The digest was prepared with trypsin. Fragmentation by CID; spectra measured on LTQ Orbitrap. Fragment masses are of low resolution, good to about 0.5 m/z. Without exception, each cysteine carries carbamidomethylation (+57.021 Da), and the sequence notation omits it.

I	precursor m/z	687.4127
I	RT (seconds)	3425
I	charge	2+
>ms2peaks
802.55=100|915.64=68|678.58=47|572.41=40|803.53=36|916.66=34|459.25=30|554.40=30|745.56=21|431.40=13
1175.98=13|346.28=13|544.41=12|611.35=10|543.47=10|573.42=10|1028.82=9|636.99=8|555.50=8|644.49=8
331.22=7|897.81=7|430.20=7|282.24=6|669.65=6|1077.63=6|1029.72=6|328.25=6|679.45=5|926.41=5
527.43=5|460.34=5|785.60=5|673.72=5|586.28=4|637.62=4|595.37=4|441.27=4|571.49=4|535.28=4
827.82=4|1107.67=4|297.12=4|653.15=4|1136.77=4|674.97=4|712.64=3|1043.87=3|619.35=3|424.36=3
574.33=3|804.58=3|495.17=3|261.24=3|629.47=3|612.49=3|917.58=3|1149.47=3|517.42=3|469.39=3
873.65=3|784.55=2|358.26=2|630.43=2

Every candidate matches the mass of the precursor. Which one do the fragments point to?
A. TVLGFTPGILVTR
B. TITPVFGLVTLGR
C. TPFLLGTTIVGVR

Option C.

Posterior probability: 99%
Matched peaks: 328.25 (b3-H2O); 331.22 (y3); 346.28 (b3); 431.40 (a4); 441.27 (b4-H2O); 459.25 (b4); 460.34 (b4 M+1); 543.47 (y5); 544.41 (a5); 554.40 (b5-H2O); 555.50 (b5-H2O M+1); 572.41 (b5); 573.42 (b5 M+1); 611.35 (b6-H2O); 612.49 (b6-H2O M+1); 629.47 (b6); 636.99 (y12++); 644.49 (y6); 678.58 (prec-H2O++); 745.56 (y7); 784.55 (y8-H2O); 785.60 (y8-NH3); 802.55 (y8); 803.53 (y8 M+1); 915.64 (y9); 916.66 (y9 M+1); 1028.82 (y10); 1029.72 (y10 M+1); 1175.98 (y11)